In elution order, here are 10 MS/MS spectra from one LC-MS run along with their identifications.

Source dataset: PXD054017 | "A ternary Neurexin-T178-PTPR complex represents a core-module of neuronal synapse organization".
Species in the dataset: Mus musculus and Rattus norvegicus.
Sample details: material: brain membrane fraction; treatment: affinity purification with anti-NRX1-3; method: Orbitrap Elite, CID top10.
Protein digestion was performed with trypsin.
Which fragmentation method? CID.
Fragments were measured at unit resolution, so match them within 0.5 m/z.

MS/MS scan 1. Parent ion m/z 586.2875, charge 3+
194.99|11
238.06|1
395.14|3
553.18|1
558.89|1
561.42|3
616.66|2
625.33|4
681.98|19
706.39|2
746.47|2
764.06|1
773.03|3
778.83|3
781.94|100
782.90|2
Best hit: QHKIEDADIAC[Carbamidomethyl]VTEK
Conf.: fairly confident
What each peak is: b12-18^2 681.98 | y13^2 746.47

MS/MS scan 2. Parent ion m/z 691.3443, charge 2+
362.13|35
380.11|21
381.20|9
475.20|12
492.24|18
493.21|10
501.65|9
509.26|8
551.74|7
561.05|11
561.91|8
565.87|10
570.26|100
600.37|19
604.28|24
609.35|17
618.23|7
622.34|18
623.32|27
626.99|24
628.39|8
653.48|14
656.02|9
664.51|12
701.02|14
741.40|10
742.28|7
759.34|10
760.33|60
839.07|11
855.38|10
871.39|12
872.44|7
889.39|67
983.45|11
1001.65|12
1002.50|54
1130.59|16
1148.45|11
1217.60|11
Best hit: ELHLEHNQFSK
Conf.: confident
What each peak is: y9^2 570.26 | y7 889.39 | y6 760.33 | y8 1002.50 | b3-18 362.13 | y5 623.32 | y10^2 626.99 | b5-18 604.28 | b3 380.11 | b5 622.34 | y4-17 492.24 | b9-18 1130.59 | y7-18 871.39 | b4-18 475.20 | b8-18 983.45 | b9 1148.45 | b10-18 1217.60 | b6 759.34 | b6-18 741.40 | b7-18 855.38 | y8^2 or b8^2 501.65 | y3 381.20 | y4 509.26

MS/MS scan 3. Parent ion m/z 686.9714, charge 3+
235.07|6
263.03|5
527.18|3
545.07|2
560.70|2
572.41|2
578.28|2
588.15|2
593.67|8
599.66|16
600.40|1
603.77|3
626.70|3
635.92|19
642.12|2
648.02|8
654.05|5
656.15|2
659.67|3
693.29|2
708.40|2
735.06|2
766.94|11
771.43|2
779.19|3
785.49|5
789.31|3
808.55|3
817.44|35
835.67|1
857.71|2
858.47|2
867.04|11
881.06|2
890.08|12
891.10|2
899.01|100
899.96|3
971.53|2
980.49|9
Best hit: VYYTM[Oxidation]DPTQHVNNWM[Oxidation]K
Conf.: confident
What each peak is: y14^2 899.01 | y13^2 817.44 | y10^2 635.92 | y14^3 599.66 | y14-18^2 890.08 | y12^2 766.94 | y15^2 980.49 | y14-18^3 593.67 | a2 235.07 | y15^3 654.05 | b2 263.03 | b4 527.18 | y9-18^2 578.28 | y5 708.40

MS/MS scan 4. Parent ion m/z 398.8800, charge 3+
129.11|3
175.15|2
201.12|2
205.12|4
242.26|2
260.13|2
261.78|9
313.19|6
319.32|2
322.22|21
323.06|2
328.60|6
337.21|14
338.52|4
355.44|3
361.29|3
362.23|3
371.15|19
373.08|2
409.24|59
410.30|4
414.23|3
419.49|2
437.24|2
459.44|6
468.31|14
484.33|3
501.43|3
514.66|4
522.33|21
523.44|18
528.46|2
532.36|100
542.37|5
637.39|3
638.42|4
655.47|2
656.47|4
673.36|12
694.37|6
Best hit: MKLQGDLSFR
Conf.: confident
What each peak is: y9^2 532.36 | y3 409.24 | y4 522.33 | y2 322.22 | b6^2 337.21 | y8^2 468.31 | b6 673.36 | y4^2 261.78 | y6 694.37 | y3+i 410.30 | y3^2 205.12 | y5 637.39 | b4 501.43 | b2 260.13 | b8^2 437.24 | y5^2 319.32 | y1 175.15

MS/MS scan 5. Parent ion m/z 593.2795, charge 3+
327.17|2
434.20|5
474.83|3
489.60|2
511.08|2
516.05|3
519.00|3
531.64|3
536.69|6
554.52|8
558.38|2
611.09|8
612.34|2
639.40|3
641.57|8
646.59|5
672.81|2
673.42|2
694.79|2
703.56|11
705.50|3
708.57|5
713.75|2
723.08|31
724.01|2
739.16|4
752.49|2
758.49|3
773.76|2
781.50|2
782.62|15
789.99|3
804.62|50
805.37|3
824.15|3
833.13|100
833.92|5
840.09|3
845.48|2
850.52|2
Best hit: AAGTDGPFQEVDGVASTR
Conf.: fairly confident
What each peak is: y8 804.62 | y4 434.20 | b15^2 708.57 | y7 705.50 | y15^2 789.99 | y10^2 531.64 | b9 845.48

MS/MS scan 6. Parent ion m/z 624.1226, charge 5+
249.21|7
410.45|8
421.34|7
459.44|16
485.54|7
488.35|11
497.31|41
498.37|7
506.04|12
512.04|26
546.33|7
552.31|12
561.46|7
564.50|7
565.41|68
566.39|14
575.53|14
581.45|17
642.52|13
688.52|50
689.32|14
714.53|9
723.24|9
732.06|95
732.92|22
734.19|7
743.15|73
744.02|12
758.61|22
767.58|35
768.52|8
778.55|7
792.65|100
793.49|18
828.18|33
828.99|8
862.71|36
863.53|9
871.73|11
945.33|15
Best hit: FIREPKDQIGVSGGVASFVC[Carbamidomethyl]QATGDPKPR
Conf.: confident
What each peak is: b15^2 792.65 | y13^2 732.06 | b14^2 743.15 | y10^2 565.41 | y12^2 688.52 | y4 497.31 | b17-18^2 862.71 | y14^2 767.58 | b16^2 828.18 | y14^3 512.04 | y14-18^2 758.61 | b17^3 581.45 | b18^2 945.33 | b11^2 642.52 | b16^3 552.31 | b17^2 871.73 | b13^2 714.53 | y4+i 498.37 | b4 546.33 | y4^2 249.21 | y9^2 485.54 | b9^2 564.50 | y8^2 421.34

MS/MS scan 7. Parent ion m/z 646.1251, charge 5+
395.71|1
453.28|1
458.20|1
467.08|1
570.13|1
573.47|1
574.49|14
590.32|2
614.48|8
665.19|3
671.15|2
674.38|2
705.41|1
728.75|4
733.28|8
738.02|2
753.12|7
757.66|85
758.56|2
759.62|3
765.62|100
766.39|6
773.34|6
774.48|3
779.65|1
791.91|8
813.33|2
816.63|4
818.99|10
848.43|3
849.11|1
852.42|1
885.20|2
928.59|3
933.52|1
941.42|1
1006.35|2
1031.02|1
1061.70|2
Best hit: SIDKTEVC[Carbamidomethyl]PWEIHSQSLLEDENRLISK
Conf.: fairly confident
What each peak is: y19^3 765.62 | y20^3 818.99 | y18^3 733.28 | b7 773.34 | y14^2 816.63 | y23^3 928.59 | b7+i 774.48

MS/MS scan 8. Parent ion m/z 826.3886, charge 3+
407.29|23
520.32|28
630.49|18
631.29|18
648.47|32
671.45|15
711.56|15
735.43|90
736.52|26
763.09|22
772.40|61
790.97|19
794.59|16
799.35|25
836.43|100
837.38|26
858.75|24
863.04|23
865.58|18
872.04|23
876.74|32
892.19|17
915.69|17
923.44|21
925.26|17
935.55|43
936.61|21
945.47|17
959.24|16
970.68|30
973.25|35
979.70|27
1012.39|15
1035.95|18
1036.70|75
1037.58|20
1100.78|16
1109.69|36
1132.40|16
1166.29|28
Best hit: GKSEVEEWSDMYTVTSQLM[Oxidation]LK
Conf.: confident
What each peak is: y7 836.43 | y6 735.43 | y9 1036.70 | y8 935.55 | b19^2 1109.69 | y5 648.47 | b17-18^2 970.68 | b20^2 1166.29 | y4 520.32 | b17^2 979.70 | y7+i 837.38 | y6+i 736.52 | y3 407.29 | b15-18^2 863.04 | b15^2 872.04 | b13-18^2 763.09 | y8+i 936.61 | y9+i 1037.58 | b18^2 1035.95 | b8 945.47 | b16^2 or y15-18^2 915.69

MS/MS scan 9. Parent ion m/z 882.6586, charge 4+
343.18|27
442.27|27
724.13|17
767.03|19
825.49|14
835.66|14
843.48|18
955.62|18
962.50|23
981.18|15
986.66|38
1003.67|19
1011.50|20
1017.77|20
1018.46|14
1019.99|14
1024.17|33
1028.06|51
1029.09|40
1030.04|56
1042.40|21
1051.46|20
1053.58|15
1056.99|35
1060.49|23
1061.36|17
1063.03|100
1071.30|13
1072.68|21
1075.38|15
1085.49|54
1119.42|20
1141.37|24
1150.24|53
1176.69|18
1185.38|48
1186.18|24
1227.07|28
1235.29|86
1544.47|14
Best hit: NYM[Oxidation]VQTEDQYGFIHEALLEAVGC[Carbamidomethyl]GNTEVPAR
Conf.: fairly confident
What each peak is: b18^2 1085.49 | b20^2 1185.38 | y4 442.27 | y3 343.18 | y10 1060.49 | y10-18 1042.40 | y9 1003.67 | y8 843.48 | y10+i 1061.36 | y19^2 1018.46 | y8-18 825.49

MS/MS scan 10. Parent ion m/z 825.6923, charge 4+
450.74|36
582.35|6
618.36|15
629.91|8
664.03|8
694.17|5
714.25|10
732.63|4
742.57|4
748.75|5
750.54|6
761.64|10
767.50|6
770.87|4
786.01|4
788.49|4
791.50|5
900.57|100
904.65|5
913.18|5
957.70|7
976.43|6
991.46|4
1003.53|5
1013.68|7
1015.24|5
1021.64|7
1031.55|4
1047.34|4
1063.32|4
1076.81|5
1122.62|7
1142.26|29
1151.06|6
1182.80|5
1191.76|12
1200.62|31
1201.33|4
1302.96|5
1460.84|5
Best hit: VLAFTSIGDGPLSSDIQVITQTGVPGQPLNFK
Conf.: fairly confident
What each peak is: y8 900.57 | y8^2 450.74 | b24^2 1200.62 | b23-18^2 1142.26 | y5 618.36 | b24-18^2 1191.76 | a8 761.64 | b7-18 714.25 | b13^2 629.91 | b22^2 1122.62 | b19^2 957.70 | y19^2 1021.64 | b23^2 1151.06 | y14^2 750.54 | b15 1460.84 | y13^2 694.17 | b9 904.65 | b21-18^2 1063.32 | b7 732.63